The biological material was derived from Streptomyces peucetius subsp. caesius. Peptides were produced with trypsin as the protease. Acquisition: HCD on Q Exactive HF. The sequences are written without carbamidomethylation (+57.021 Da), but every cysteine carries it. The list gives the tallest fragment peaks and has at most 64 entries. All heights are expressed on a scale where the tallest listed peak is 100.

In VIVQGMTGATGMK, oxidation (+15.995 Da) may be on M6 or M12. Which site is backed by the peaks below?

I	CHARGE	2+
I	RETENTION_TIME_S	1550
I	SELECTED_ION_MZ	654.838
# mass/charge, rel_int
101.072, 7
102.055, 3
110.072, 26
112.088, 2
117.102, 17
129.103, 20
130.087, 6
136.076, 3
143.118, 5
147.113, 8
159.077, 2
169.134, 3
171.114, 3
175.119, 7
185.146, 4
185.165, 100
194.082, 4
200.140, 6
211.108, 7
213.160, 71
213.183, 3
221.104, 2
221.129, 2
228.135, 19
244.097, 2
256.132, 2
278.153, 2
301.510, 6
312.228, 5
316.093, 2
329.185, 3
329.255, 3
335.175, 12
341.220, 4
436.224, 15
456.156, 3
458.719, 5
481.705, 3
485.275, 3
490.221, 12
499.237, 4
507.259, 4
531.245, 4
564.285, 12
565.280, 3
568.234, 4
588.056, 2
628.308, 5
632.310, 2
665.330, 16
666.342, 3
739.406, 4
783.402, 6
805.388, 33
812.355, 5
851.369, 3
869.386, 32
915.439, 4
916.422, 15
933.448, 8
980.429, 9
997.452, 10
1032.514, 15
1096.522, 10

With the modification at M6, the peptide reads VIVQGM(+15.99)TGATGMK. The modification must be on M6, not on M12, to fit y4 at 436.224, y6 at 564.285 and y7 at 665.330.

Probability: 99%
Assigned peaks:
mz,ion
101.07,imm(Q)
129.10,y1-H2O
130.09,y1-NH3
147.11,y1
159.08,internal-TG
185.17,a2
200.14,internal-VQ-CO
213.16,b2
228.14,internal-VQ
278.15,y2
312.23,b3
335.18,y3
341.22,internal-IVQ
436.22,y4
490.22,y10-H2O++
507.26,y5
564.29,y6
665.33,y7
805.39,y9-CH4SO
812.36,y8
851.37,y9-H2O
869.39,y9
933.45,y10-CH4SO
980.43,y10-NH3
997.45,y10
1032.51,y11-CH4SO
1096.52,y11